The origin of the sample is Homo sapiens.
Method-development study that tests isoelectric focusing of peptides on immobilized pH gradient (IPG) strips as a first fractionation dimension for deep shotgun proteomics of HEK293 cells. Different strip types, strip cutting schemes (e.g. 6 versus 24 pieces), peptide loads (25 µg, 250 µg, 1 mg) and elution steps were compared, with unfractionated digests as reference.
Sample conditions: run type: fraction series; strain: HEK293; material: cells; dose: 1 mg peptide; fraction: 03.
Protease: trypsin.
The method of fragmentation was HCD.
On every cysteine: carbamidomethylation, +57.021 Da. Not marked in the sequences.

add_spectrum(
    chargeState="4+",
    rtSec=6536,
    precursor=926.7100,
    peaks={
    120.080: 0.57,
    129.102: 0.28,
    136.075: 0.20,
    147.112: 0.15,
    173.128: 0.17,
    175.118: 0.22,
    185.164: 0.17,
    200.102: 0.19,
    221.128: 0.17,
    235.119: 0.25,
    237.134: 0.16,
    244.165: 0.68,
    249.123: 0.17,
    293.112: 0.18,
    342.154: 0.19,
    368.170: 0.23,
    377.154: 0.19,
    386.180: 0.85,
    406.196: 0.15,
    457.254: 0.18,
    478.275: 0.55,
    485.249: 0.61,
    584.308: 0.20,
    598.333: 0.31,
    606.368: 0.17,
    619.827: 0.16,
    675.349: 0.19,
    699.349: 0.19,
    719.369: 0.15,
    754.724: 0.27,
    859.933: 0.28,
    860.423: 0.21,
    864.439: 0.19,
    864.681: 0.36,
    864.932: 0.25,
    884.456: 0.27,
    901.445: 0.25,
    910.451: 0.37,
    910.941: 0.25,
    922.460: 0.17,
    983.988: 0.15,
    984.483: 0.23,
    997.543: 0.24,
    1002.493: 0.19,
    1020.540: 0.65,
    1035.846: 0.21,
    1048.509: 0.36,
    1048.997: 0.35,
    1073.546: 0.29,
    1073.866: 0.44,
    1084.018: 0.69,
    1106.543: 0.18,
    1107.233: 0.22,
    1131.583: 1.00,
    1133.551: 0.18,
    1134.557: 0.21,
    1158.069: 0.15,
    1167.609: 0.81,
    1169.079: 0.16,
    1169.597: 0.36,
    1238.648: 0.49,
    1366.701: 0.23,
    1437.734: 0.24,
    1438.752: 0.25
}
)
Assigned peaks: {"y1 +K": 147.112, "y2 +P": 244.165, "y4 +PH": 478.275, "y5 +K": 606.368, "y9": 1020.540, "y10 +F": 1167.609, "y10^2": 584.308, "y11 +A": 1238.648, "y11^2": 619.827, "y12 +Q": 1366.701, "y13 +A": 1437.734, "y13^2": 719.369, "y30^3": 1035.846, "y31^3 +L": 1073.546, "y32^3 +V": 1106.543, "y33^4 +H": 864.439, "b2 +FT": 249.123, "b3 +H": 386.180, "b4 +V": 485.249, "b5 +L": 598.333, "b9": 884.456, "b10 +I": 997.543, "b17^2": 859.933, "b18^2 +T": 910.451, "b19^2 +F": 983.988, "b20^2 +E": 1048.509, "b20^3": 699.349, "b21^2 +A": 1084.018, "b22^2 +V": 1133.551, "b23^2 +A": 1169.079, "y1-18": 129.102, "y12-17^2": 675.349, "y16-17^2": 860.423, "y18-17^2": 984.483, "b3-18": 368.170, "b18-18^2": 901.445, "a2": 221.128, "a4": 457.254, "AQ internal": 200.102, "PH internal": 235.119, "HV internal": 237.134, "Imm-F": 120.080}
Top candidate: FTHVLTAGGIGPTHDDVTFEAVAQAFGDELKPHPK as its M+1 isotope
P(correct): 85%
Other candidates: something unlisted (15%)
Formula: C168H252N44O51
Monoisotopic mass: 3701.8478 Da
Intensity explained: 69%
Bond coverage: 20 of 34
From protein: FAD synthase (FLAD1, Q8NFF5)
Location: 170-204
Organism: Homo sapiens
Observed mass: 3702.811 Da (M+1 peak)
Stretches of unproven order: F1-T2, T6-G9, G11-V17, G27-L30, P32-H33